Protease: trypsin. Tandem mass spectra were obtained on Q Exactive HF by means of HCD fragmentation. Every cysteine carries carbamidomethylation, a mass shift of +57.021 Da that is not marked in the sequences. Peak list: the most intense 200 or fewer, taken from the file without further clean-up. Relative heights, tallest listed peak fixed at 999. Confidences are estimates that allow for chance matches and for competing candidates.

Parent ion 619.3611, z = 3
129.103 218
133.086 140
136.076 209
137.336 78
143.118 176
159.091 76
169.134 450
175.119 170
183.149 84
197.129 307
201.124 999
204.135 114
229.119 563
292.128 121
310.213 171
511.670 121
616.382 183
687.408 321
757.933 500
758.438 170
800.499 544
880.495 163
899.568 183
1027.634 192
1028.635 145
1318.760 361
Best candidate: DILPVYQQVLAELAKR
Chance of being right: 99%
Other possibilities: n/a
Formula: C85H142N22O24
Error: +2.5 ppm
Bonds covered: 9 of 15
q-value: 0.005
Order not fixed by the main ion series: D1-I2, P4-V5, Y6-Q7, E12-K15
Assignments: y1 175.119, y5 616.382, y6 687.408, y7 800.499, y8 899.568, y9 1027.634, y11 1318.760, y13^2 757.933, b2 229.119, a2 201.124, int PV-CO 169.134, int PV 197.129, int YQ 292.128, int LPV 310.213, Imm-Y 136.076, y13^2+i 758.438, y9+i 1028.635